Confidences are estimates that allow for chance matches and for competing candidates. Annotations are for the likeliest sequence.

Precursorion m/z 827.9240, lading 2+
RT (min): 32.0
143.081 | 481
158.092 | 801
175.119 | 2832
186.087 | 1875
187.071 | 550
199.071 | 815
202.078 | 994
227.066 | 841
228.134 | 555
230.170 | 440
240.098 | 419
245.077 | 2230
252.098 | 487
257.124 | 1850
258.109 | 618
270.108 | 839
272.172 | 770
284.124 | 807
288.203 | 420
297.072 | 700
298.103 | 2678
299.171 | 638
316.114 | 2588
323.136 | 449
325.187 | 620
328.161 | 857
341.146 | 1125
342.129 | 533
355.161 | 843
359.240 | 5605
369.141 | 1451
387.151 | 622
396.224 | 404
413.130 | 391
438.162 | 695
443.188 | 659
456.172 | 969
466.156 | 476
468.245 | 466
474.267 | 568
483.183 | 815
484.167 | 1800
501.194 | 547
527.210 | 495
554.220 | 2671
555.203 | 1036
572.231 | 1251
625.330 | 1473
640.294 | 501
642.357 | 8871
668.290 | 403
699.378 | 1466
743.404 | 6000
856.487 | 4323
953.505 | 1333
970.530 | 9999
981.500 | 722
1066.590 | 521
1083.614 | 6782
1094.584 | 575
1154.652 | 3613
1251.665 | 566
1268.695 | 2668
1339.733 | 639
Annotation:
y(1): 175.119
y(2): 288.203
y(3): 359.240
y(4): 474.267
y(6): 642.357
y(7): 743.404
y(8): 856.487
y(9): 970.530
y(10): 1083.614
y(11): 1154.652
y(12): 1268.695
y(13): 1339.733
b(2): 245.077
b(3): 316.114
b(4): 387.151
b(5): 501.194
b(6): 572.231
y(1)-NH3: 158.092
y(6)-NH3: 625.330
y(9)-NH3: 953.505
y(10)-NH3: 1066.590
y(12)-NH3: 1251.665
b(2)-H2O: 227.066
b(3)-H2O: 298.103
b(4)-H2O: 369.141
b(5)-H2O: 483.183
b(5)-NH3: 484.167
b(6)-H2O: 554.220
b(6)-NH3: 555.203
b(7)-NH3: 668.290
int. AA: 143.081
int. AN: 186.087
int. DA: 187.071
int. LN: 228.134
int. AAN: 257.124
int. DAA: 258.109
int. PAD: 284.124
int. NAL: 299.171
int. AANA: 328.161
int. PADA: 355.161
int. PADAL: 468.245
Peptide matches:
* EDAANALNLTPADALR: confident
Formula: C69H115N21O26; Monoisotopic mass: 1653.8322 Da; Explained intensity: 85%; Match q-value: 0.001; Protein match: Acetyl-coenzyme A carboxylase carboxyl transferase subunit alpha (accA, A0A411DHZ3); Position in protein: 242-257; Measured neutral mass: 1653.833 Da; Stretches of unproven order: E1-D2, P11-A12

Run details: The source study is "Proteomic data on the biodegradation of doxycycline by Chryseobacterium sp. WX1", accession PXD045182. Species of origin: Chryseobacterium sp. P567. Sample details: strain: WX1; material: cells; time: 24 h; medium: doxycycline degradation medium. The digesting enzyme was trypsin. Instrument: Orbitrap Exploris 480 (fragmentation by HCD).